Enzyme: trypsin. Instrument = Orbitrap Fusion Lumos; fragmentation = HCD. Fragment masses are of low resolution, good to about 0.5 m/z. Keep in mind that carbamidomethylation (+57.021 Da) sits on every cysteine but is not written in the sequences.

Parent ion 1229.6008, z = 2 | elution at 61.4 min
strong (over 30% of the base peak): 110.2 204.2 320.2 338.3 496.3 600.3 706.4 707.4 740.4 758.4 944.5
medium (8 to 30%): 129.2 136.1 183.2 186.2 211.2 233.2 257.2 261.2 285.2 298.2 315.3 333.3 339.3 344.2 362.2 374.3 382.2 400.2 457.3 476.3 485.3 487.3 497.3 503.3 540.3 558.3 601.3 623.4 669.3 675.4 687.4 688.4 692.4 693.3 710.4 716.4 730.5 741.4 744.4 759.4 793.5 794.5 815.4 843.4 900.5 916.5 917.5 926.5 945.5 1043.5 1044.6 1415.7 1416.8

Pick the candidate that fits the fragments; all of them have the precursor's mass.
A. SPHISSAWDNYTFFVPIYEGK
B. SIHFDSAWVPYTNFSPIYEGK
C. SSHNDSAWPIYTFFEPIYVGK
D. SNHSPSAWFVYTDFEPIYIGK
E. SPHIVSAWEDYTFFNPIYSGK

Pick B, SIHFDSAWVPYTNFSPIYEGK.

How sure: strong
Labelled peaks: y2 +GK = 204.2, y3 +E = 333.3, y4 +Y = 496.3, y6 +PI = 706.4, y7 +S = 793.5, y12 = 1415.7, b3 +SIH = 338.3, b4 +F = 485.3, b5 +D = 600.3, b6 +S = 687.4, b7 +A = 758.4, b8 +W = 944.5, b9 +V = 1043.5, y1-H2O = 129.2, y2-H2O = 186.2, y3-H2O = 315.3, b2-H2O = 183.2, b3-H2O = 320.2, b6-H2O = 669.3, b7-H2O = 740.4, b8-H2O = 926.5, a4 = 457.3, a7 = 730.5, a8 = 916.5, H immonium = 110.2, Y immonium = 136.1, y4 iso1 = 497.3, b5 iso1 = 601.3, y6 iso1 = 707.4, b7-H2O iso1 = 741.4, b7 iso1 = 759.4, y7 iso1 = 794.5, b8 iso1 = 945.5, b9 iso1 = 1044.6, y12 iso1 = 1416.8